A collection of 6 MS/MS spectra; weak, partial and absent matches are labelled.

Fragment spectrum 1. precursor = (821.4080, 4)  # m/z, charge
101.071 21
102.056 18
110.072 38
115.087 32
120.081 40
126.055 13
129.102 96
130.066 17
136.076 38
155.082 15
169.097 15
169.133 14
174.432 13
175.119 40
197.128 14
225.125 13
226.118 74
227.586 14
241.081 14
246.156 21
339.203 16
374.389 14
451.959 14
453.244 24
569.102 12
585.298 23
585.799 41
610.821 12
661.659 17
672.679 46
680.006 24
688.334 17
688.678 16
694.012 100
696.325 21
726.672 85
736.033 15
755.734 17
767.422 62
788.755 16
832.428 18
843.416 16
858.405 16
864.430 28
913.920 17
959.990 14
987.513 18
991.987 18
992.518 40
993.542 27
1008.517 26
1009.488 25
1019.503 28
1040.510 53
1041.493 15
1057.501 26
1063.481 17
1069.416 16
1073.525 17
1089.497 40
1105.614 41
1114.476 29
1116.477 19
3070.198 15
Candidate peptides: no reliable match

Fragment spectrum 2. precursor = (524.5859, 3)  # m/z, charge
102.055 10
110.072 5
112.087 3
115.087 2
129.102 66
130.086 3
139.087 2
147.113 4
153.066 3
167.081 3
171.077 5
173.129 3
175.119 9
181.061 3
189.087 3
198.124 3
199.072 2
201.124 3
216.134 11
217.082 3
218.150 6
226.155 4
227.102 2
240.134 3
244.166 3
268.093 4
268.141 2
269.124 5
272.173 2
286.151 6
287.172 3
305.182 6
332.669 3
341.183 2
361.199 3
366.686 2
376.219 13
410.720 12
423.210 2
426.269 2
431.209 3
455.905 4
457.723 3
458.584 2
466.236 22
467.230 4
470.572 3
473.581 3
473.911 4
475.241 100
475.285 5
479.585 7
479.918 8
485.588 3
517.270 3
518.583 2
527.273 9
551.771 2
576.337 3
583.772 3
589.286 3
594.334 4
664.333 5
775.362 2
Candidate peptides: none found

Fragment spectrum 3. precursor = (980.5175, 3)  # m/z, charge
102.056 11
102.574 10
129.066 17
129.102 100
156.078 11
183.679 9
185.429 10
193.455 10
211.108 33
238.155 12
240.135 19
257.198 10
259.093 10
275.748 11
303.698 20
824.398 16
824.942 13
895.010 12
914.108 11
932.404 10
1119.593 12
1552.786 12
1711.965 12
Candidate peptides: unknown

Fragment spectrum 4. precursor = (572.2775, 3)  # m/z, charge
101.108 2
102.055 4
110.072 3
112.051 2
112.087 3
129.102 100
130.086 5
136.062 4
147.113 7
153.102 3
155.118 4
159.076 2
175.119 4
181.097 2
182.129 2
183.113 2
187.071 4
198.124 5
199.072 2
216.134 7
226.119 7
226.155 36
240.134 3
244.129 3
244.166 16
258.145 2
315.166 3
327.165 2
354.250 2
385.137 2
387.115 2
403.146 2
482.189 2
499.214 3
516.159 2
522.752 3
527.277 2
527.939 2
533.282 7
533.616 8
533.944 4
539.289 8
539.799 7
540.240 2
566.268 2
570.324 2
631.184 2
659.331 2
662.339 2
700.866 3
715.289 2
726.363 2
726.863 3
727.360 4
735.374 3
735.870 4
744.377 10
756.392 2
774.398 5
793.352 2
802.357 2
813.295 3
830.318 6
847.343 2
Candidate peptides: unknown

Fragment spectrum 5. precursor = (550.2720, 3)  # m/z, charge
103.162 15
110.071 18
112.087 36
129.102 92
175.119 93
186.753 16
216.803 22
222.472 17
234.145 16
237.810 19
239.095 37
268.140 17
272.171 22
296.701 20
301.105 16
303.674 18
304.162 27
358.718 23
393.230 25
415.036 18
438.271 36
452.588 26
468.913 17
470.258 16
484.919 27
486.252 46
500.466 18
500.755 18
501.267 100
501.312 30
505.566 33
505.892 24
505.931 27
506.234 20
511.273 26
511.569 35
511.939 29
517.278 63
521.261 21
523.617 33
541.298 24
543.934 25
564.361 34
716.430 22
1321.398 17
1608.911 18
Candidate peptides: unassigned

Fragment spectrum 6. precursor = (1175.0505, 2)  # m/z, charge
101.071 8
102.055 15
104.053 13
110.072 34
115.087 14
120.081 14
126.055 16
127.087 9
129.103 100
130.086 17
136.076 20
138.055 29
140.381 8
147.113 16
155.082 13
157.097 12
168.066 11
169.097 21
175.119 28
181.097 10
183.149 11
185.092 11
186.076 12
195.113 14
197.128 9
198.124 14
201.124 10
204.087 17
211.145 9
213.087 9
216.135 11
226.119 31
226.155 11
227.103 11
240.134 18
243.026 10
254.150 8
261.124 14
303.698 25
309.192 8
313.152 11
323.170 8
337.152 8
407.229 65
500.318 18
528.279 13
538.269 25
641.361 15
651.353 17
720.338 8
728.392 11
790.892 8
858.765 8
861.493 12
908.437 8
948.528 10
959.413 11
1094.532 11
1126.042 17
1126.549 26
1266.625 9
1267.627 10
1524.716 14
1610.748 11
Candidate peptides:
  S(+79.97)KSTAALSGEAASC(+57.02)SPIIMPYK [50%]
  SKS(+79.97)TAALSGEAASC(+57.02)SPIIMPYK [25%]
  SKST(+79.97)AALSGEAASC(+57.02)SPIIMPYK [20%]
Too few site-determining ions to place the modification firmly.
Protein match: Ensconsin (MAP7, Q14244)
Protein positions: 240-261
Annotated peaks (first sequence):
102.055 E immonium
104.053 M immonium
129.103 y1-H2O+
130.086 y1-NH3+
136.076 Y immonium
147.113 y1+
198.124 b2-H3PO4+
407.229 y3+
528.279 b6-H3PO4+
538.269 y4+
641.361 b7-H3PO4+
651.353 y5+
728.392 b8-H3PO4+
861.493 y7+
948.528 y8+
1266.625 y11+
1267.627 y11+ isotope
1610.748 y15+

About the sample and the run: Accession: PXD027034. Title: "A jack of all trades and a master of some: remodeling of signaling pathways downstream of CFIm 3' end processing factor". Source organism: Homo sapiens. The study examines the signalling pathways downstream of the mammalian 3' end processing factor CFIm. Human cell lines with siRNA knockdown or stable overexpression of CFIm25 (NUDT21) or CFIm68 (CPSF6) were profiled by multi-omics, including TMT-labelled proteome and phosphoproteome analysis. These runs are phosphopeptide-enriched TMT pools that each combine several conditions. MS/MS acquired on Q Exactive HF.